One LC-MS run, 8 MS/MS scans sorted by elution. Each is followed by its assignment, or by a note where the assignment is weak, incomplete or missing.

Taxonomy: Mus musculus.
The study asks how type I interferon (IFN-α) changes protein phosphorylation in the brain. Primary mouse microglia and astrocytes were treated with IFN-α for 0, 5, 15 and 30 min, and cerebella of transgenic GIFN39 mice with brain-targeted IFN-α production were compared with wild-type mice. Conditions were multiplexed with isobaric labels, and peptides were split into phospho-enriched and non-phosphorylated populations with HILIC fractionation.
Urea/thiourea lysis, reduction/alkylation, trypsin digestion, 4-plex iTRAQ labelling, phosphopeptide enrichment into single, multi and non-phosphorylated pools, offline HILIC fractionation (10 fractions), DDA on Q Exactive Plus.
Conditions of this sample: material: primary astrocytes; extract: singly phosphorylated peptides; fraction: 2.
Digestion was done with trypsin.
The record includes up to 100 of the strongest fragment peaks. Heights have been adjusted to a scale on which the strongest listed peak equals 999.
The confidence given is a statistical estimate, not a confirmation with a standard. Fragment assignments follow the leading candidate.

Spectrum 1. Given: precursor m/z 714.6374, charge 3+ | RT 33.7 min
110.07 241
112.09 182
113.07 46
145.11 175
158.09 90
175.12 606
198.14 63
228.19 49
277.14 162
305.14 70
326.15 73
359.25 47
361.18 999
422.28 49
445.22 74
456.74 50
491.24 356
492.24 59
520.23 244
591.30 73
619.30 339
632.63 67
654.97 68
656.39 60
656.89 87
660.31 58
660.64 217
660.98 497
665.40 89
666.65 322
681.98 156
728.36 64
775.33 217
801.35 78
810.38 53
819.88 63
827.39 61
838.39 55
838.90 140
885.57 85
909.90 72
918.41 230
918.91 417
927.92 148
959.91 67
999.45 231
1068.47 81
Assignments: 361.18 = y3 | 175.12 = y1 | 491.24 = b7-H3PO4(2+) | 619.30 = b4 | 520.23 = b3 | 110.07 = Imm-H | 999.45 = y9-CH4SO | 112.09 = Imm-R-NH3 | 145.11 = intact tag | 277.14 = a1 | 681.98 = precursor-H3PO4(3+) | 158.09 = y1-NH3 | 801.35 = y7-CH4SO | 591.30 = a4 | 305.14 = b1 | 492.24 = a3 | 456.74 = b6(2+)
Candidate: [+144.1021]-C[+57.0215]TNVHRS[+79.9663]PTM[+15.9949]QNDGER
Assignment confidence: almost certain
Bond coverage: 6 of 15
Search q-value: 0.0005
Source protein: Solute carrier organic anion transporter family member 1A4 (Slco1a4, Q9EP96)

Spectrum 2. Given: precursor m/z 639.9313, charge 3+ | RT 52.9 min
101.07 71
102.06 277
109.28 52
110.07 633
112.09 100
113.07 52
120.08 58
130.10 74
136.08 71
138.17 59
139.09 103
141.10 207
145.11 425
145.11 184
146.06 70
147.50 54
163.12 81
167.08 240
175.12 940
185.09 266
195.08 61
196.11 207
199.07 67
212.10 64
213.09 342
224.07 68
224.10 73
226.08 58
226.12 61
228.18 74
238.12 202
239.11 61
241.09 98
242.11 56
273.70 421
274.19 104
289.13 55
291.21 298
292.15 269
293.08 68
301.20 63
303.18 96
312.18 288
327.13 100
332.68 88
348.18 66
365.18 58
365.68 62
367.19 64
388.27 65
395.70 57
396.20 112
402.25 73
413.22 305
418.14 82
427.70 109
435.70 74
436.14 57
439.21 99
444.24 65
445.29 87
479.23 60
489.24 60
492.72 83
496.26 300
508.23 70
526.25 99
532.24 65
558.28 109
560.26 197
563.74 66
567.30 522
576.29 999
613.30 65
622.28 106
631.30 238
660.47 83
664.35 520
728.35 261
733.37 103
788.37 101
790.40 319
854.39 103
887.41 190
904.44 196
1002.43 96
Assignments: 576.29 = b4-CH4SO | 175.12 = y1 | 110.07 = Imm-H | 567.30 = y5-CH4SO | 664.35 = y6-CH4SO | 145.11 = intact tag | 413.22 = y3 | 496.26 = y4-CH4SO | 312.18 = y2 | 292.15 = b1 | 728.35 = y6 | 631.30 = y5 | 560.26 = y4 | 396.20 = y3-NH3 | 427.70 = y8-H3PO4(2+) | 622.28 = b4-H2O | 854.39 = y8-H3PO4 | 788.37 = b6-CH4SO | 112.09 = Imm-R-NH3 | 327.13 = NPD internal | 526.25 = b3 | 439.21 = b2 | 508.23 = b3-H2O | 120.08 = Imm-F
Candidate: [+144.1021]-M[+15.9949]FSNPDNGS[+79.9663]PAM[+15.9949]THR
Assignment confidence: almost certain
Bond coverage: 9 of 14
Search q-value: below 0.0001
Source protein: Electrogenic sodium bicarbonate cotransporter 1 (Slc4a4, O88343)

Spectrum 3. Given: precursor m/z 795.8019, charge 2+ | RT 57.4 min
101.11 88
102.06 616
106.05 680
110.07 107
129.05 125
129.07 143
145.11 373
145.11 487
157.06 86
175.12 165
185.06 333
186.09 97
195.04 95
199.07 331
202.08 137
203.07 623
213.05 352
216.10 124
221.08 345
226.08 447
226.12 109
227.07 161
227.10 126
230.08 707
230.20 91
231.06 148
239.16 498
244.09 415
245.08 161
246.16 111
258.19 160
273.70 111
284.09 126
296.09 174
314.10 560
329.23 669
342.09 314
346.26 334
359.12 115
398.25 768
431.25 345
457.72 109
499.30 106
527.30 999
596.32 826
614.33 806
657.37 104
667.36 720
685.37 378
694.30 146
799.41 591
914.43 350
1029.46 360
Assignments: 527.30 = b4-H3PO4 | 614.33 = b5-H3PO4 | 398.25 = b3-H3PO4 | 106.05 = y1 | 329.23 = b2 | 203.07 = y2-H2O | 102.06 = Imm-E | 799.41 = b7-H3PO4 | 685.37 = b6-H3PO4 | 145.11 = intact tag | 1029.46 = b9-H3PO4 | 914.43 = b8-H3PO4 | 221.08 = y2 | 258.19 = b1 | 694.30 = b5-H2O | 359.12 = DNE internal | 230.20 = a1
Candidate: [+144.1021]-LAS[+79.9663]ESANDDNEDS
Assignment confidence: highly likely
Bond coverage: 4 of 12
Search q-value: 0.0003
Source protein: Hepatoma-derived growth factor-related protein 2 (Hdgfl2, Q3UMU9)

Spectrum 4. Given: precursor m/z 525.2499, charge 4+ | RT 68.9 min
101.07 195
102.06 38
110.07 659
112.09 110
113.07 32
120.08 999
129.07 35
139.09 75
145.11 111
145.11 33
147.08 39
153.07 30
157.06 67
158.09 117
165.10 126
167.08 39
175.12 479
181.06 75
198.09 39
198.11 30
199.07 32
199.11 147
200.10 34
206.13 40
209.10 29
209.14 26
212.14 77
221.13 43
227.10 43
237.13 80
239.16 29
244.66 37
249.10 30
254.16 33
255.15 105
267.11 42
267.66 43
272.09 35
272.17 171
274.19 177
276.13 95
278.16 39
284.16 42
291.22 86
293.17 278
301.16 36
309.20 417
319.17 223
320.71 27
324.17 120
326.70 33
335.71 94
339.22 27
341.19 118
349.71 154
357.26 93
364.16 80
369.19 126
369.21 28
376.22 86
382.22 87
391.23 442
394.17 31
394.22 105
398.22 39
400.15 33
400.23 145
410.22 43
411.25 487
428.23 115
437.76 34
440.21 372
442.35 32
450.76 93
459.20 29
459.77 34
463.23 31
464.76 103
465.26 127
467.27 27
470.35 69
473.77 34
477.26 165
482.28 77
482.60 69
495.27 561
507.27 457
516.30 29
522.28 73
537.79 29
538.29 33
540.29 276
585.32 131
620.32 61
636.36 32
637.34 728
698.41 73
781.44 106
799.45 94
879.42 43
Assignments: 120.08 = Imm-F | 637.34 = y5 | 110.07 = Imm-H | 411.25 = y3 | 175.12 = y1 | 440.21 = b6-H2O(2+) | 293.17 = b4-H3PO4(2+) | 540.29 = y4 | 319.17 = y5(2+) | 101.07 = Imm-Q | 274.19 = y2 | 349.71 = b5-H3PO4(2+) | 199.11 = PE-CO internal | 400.23 = b6-H3PO4(2+) | 585.32 = b4-H3PO4 | 158.09 = y1-NH3 | 145.11 = intact tag | 112.09 = Imm-R-NH3 | 394.22 = y3-NH3 | 276.13 = FQ internal | 799.45 = b6-H3PO4 | 364.16 = PEH internal | 237.13 = HV internal | 698.41 = b5-H3PO4 | 522.28 = y4-H2O | 620.32 = y5-NH3 | 879.42 = b6-H2O | 227.10 = PE internal | 267.11 = EH internal | 206.13 = y3(2+) | 102.06 = Imm-E | 473.77 = b7-H3PO4(2+) | 538.29 = b8-H3PO4(2+) iso1 | 463.23 = PEHV internal | 249.10 = EH-H2O internal | 516.30 = b3 | 537.79 = b8-H3PO4(2+) | 209.14 = HV-CO internal
Candidate: [+144.1021]-RQSS[+79.9663]LTFQSSDPEHVR
Assignment confidence: highly likely
Other contenders: [+144.1021]-RQS[+79.9663]SLTFQSSDPEHVR (less likely)
The peaks do not settle the modification site.
Bond coverage: 6 of 15
Source protein: Cordon-bleu protein-like 1 (Cobll1, Q3UMF0)

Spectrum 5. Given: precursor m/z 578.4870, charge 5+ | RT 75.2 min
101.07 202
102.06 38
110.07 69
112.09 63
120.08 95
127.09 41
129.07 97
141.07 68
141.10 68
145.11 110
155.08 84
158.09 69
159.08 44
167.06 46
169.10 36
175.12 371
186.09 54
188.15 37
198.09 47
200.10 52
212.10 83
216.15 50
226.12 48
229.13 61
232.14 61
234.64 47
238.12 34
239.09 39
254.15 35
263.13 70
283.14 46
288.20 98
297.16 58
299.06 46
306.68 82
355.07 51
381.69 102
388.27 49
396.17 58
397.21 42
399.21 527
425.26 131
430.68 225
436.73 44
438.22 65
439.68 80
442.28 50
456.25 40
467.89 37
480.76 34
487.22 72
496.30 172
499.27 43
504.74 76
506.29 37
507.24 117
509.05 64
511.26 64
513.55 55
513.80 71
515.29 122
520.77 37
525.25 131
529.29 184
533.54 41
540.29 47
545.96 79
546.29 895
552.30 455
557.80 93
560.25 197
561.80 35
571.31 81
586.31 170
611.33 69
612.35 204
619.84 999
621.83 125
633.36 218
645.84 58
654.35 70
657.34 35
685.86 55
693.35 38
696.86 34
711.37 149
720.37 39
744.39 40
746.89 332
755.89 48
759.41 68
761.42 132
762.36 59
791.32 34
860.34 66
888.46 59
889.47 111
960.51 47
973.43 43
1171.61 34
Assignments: 175.12 = y1 | 430.68 = b7-H2O(2+) | 633.36 = y5 | 101.07 = Imm-Q | 560.25 = b9(2+) | 529.29 = y9(2+) | 496.30 = y4 | 586.31 = y11(2+) | 761.42 = y6 | 425.26 = y3 | 525.25 = b4-H3PO4 | 621.83 = y12(2+) | 889.47 = y7 | 145.11 = intact tag | 288.20 = y2 | 557.80 = y10(2+) | 212.10 = GGP internal | 439.68 = b7(2+) | 487.22 = b8-H2O(2+) | 263.13 = b4-H3PO4(2+) | 110.07 = Imm-H | 158.09 = y1-NH3 | 860.34 = b7-H2O | 438.22 = b3-H3PO4 | 511.26 = b9-H3PO4(2+) | 112.09 = Imm-R-NH3 | 232.14 = b1 | 396.17 = b6(2+) | 297.16 = PAQ internal | 685.86 = y14(2+) | 186.09 = GAG internal | 200.10 = AGA internal | 226.12 = GPA internal | 960.51 = y8 | 283.14 = AGGP internal | 436.73 = y7-NH3(2+) | 973.43 = b8-H2O | 744.39 = y6-NH3 | 693.35 = b6-H3PO4 | 520.77 = y9-NH3(2+) | 657.34 = y13(2+) | 1171.61 = y11 | 791.32 = b6 | 480.76 = y8(2+)
Candidate: [+144.1021]-SHS[+79.9663]SPASLQLGTGAGAAGGPAQQHAHLR
Assignment confidence: about even
Other contenders: [+144.1021]-SHSS[+79.9663]PASLQLGTGAGAAGGPAQQHAHLR (about even)
The peaks do not settle the modification site.
Source protein: WW domain-containing transcription regulator protein 1 (Wwtr1, Q9EPK5)

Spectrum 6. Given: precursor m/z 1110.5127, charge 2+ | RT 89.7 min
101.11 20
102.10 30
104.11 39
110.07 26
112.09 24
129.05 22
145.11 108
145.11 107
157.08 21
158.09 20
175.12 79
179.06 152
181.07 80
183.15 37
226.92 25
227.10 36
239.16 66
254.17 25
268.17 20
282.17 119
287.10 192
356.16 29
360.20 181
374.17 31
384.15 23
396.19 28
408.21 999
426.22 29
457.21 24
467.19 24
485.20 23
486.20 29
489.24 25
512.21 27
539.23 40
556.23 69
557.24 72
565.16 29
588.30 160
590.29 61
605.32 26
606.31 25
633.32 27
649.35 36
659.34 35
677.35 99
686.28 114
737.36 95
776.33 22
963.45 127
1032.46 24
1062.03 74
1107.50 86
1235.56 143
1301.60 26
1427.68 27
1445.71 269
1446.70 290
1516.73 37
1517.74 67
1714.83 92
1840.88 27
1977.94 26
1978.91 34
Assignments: 408.21 = b3-H3PO4 | 1446.70 = y14 iso1 | 1445.71 = y14 | 360.20 = y3 | 1235.56 = y12 | 963.45 = y8 | 282.17 = b1 | 686.28 = b5-H2O | 145.11 = intact tag | 677.35 = b6-H3PO4 | 737.36 = y6 | 1714.83 = y17 | 1107.50 = y10 | 175.12 = y1 | 1517.74 = y15 iso1 | 590.29 = y5 | 1516.73 = y15 | 227.10 = PE internal | 374.17 = PEF internal | 1840.88 = y19-H3PO4 | 110.07 = Imm-H | 489.24 = y4 | 606.31 = b5-H3PO4 | 254.17 = a1 | 112.09 = Imm-R-NH3 | 268.17 = PIG internal | 158.09 = y1-NH3
Candidate: [+144.1021]-HGS[+79.9663]PTAPIGAGSPEFTEQGR
Assignment confidence: highly likely
Other contenders: [+144.1021]-HGSPT[+79.9663]APIGAGSPEFTEQGR (less likely)
The peaks do not settle the modification site.
Bond coverage: 12 of 19
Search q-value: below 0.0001
Source protein: Pleckstrin homology domain-containing family A member 7 (Plekha7, Q3UIL6)

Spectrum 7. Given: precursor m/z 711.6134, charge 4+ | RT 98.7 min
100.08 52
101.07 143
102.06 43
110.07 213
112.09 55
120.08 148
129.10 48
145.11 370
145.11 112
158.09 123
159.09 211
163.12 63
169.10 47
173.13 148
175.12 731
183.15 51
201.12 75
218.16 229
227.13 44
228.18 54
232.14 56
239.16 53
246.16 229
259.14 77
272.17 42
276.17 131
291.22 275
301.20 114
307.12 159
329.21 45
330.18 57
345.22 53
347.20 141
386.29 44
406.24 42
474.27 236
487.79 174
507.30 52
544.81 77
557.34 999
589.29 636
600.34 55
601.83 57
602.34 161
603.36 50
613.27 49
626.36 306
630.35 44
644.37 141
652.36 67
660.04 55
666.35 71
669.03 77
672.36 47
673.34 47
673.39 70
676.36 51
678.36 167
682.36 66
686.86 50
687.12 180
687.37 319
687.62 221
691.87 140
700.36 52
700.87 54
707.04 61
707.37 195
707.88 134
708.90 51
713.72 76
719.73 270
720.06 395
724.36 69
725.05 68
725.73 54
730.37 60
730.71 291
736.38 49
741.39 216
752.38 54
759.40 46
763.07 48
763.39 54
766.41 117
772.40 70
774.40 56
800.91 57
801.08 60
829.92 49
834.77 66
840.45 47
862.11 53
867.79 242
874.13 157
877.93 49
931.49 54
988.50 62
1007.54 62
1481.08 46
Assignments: 557.34 = y5 | 175.12 = y1 | 589.29 = b4 | 145.11 = intact tag | 687.37 = precursor-H3PO4(4+) iso1 | 626.36 = y6-H3PO4 | 474.27 = b3 | 246.16 = b1 | 218.16 = a1 | 687.62 = precursor-H3PO4(4+) iso2 | 741.39 = y7-H3PO4 | 159.09 = Imm-W | 707.37 = b14(3+) | 687.12 = precursor-H3PO4(4+) | 487.79 = b6(2+) | 101.07 = Imm-Q | 347.20 = y3 | 707.88 = y11-H3PO4(2+) | 276.17 = y2 | 158.09 = y1-NH3 | 259.14 = y2-NH3 | 669.03 = b13(3+) | 544.81 = b7(2+) | 666.35 = b9(2+) | 772.40 = y12-H3PO4(2+) | 330.18 = y3-NH3 | 601.83 = b8(2+) | 112.09 = Imm-R-NH3 | 600.34 = y9-H3PO4(2+) | 752.38 = y16(3+) | 700.87 = b10-H2O(2+) | 345.22 = b2 | 507.30 = y8-H3PO4(2+) | 630.35 = EDLK[+144.1021] internal | 386.29 = LK[+144.1021] internal | 102.06 = Imm-E
Candidate: [+144.1021]-TVEDLK[+144.1021]NNESQWK[+144.1021]DS[+79.9663]PLATR
Assignment confidence: highly likely
Other contenders: [+144.1021]-TVEDLK[+144.1021]NNES[+79.9663]QWK[+144.1021]DSPLATR (less likely)
The peaks do not settle the modification site.
Bond coverage: 14 of 19

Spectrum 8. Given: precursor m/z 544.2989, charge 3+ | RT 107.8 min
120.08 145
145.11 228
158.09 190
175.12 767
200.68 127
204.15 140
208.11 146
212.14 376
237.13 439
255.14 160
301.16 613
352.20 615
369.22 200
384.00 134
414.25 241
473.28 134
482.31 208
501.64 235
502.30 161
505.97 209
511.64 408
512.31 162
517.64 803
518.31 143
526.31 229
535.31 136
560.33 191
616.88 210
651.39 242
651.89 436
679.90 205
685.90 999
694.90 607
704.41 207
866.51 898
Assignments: 866.51 = y8 | 175.12 = y1 | 352.20 = y3-NH3 | 301.16 = b2-H3PO4 | 511.64 = precursor-H3PO4(3+) | 651.39 = y12-H3PO4(2+) | 414.25 = b3-H3PO4 | 526.31 = b9-H3PO4(2+) | 145.11 = intact tag | 616.88 = y11(2+) | 482.31 = y4 | 679.90 = b12-H3PO4(2+) | 369.22 = y3 | 560.33 = y10(2+) | 158.09 = y1-NH3 | 255.14 = y2-NH3 | 204.15 = a1
Candidate: [+144.1021]-SS[+79.9663]LPRPSSILPPR
Assignment confidence: highly likely
Other contenders: [+144.1021]-S[+79.9663]SLPRPSSILPPR (less likely)
The peaks do not settle the modification site.
Bond coverage: 6 of 12
Source protein: Microtubule-associated protein 2 (Map2, P20357)